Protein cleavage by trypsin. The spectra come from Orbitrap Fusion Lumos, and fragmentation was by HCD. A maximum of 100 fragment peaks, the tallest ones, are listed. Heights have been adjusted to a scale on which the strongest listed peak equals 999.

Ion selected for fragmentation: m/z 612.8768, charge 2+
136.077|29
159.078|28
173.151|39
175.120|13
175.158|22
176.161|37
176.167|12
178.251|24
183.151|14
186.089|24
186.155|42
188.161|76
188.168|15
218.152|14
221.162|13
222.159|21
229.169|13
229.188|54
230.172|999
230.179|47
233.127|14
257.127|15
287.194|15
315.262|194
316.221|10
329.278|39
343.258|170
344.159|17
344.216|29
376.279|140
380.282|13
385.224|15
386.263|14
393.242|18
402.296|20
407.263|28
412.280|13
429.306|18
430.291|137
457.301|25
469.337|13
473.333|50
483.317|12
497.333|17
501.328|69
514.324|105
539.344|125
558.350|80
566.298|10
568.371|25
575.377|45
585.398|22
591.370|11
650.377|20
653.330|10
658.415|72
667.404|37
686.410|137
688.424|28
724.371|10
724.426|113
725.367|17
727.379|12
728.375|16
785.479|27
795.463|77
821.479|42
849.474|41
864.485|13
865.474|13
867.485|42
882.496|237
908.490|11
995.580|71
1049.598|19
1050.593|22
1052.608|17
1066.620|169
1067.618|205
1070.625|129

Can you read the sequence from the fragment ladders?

The precursor ion at m/z 612.8768 carries charge 2+, so its neutral mass is 1223.739 Da.

The y ions, taken from the C-terminus, build up from water plus a proton (19.018):
y1 376.279: +357.261 = K(+229.16)
y2 539.344: +163.065 = Y
y3 667.404: +128.060 = Q
y4 724.426: +57.022 = G
y5 795.463: +71.037 = A
y6 882.496: +87.033 = S
Step from the last y ion to MH+: 342.25 = L/I with the terminal +229.16

In the b series, reading runs from the N-terminus and begins at a proton (1.007):
b1 343.258: +342.251 = L/I with the terminal +229.16
b2 430.291: +87.033 = S
b3 501.328: +71.037 = A
b4 558.350: +57.022 = G
b5 686.410: +128.060 = Q
b6 849.474: +163.064 = Y
Last b ion to MH+ minus water: 357.26 = K(+229.16)

Sequence matched: [+229.1629]-ISAGQYK[+229.1629] (theoretical mass 1223.728 Da). Note that the steps do not separate L from I.

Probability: 0.99
Ions assigned: immonium Y = 136.077; whole tag = 230.172; internal AGQ = 257.127; a1+ = 315.262; b1+ = 343.258; internal SAGQ = 344.159; y1+ = 376.279; a2+ = 402.296; b2-H2O+ = 412.280; b2+ = 430.291; a3+ = 473.333; b3-H2O+ = 483.317; b3+ = 501.328; y2+ = 539.344; b4+ = 558.350; y3-NH3+ = 650.377; a5+ = 658.415; y3+ = 667.404; b5+ = 686.410; y4+ = 724.426; y5+ = 795.463; a6+ = 821.479; b6+ = 849.474; y6-H2O+ = 864.485; y6-NH3+ = 865.474; y6+ = 882.496